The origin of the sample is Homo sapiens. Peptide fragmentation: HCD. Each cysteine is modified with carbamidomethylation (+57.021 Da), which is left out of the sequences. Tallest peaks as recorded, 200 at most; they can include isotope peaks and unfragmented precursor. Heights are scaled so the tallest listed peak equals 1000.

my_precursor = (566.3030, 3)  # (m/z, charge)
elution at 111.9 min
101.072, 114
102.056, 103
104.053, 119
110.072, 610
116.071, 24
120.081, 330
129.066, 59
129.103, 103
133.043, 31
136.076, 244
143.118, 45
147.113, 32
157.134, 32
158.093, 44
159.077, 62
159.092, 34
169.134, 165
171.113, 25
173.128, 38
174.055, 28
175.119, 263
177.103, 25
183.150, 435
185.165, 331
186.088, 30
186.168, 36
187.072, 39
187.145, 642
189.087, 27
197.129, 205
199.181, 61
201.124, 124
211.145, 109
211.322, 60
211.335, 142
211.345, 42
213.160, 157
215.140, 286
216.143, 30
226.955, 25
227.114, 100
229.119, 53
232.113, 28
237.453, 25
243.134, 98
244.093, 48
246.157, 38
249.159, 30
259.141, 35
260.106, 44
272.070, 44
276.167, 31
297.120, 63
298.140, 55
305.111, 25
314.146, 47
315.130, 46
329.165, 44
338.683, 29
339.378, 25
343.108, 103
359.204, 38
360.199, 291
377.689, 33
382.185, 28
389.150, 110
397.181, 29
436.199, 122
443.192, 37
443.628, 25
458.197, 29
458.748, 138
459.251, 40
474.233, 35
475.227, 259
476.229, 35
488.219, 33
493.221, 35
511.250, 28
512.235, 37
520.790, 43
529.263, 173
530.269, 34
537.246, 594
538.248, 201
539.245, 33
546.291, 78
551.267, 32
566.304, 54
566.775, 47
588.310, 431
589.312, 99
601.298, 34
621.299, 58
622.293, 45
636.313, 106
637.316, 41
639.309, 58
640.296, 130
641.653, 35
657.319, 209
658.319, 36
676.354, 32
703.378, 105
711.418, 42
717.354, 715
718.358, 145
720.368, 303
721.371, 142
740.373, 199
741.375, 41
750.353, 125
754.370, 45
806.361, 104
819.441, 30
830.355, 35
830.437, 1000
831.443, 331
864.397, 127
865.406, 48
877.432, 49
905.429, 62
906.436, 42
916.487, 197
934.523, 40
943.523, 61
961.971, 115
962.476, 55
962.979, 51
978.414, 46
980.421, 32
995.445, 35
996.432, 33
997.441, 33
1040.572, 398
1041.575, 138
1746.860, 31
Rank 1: TIENAQPILQ(+0.98)IDNAR
Certainty: almost certain
Modifications: deamidation on Q10 | Formula: C72H121N21O26 | Calculated mass: 1695.8792 Da | Protein match: Keratin, type I cytoskeletal 16 (KRT16, P08779) | Protein positions: 182-196 | Order not shown by the fragments: T1-I2, E3-A5
Ions assigned: 101.072 (immonium Q); 102.056 (immonium E); 158.093 (y1-NH3); 175.119 (y1); 183.150 (int(PI-CO)); 186.088 (int(NA)); 187.145 (a2); 197.129 (b2-H2O); 201.124 (int(ID-CO)); 211.145 (int(PI)); 215.140 (b2); 216.143 (b2 iso1); 229.119 (int(ID)); 243.134 (int(IE)); 244.093 (int(EN)); 246.157 (y2); 297.120 (int(ENA-H2O)); 314.146 (int(NAQ)); 315.130 (int(ENA)); 360.199 (y3); 443.192 (int(ENAQ)); 458.197 (y4-NH3); 475.227 (y4); 476.229 (y4 iso1); 511.250 (b5-H2O); 512.235 (b5-NH3); 520.790 (y9(2+)); 529.263 (b5); 530.269 (b5 iso1); 566.304 (p(3+)); 588.310 (y5); 589.312 (y5 iso1); 639.309 (b6-H2O); 640.296 (b6-NH3); 657.319 (b6); 658.319 (b6 iso1); 717.354 (y6); 718.358 (y6 iso1); 754.370 (b7); 830.437 (y7); 831.443 (y7 iso1); 943.523 (y8); 1040.572 (y9); 1041.575 (y9 iso1)
Further peaks fit a co-eluting peptide: TLPVVFDSPR/2 at m/z 565.82, with 359.204 (y3); 474.233 (y4); 621.299 (y5); 720.368 (y6); 819.441 (y7); 916.487 (y8)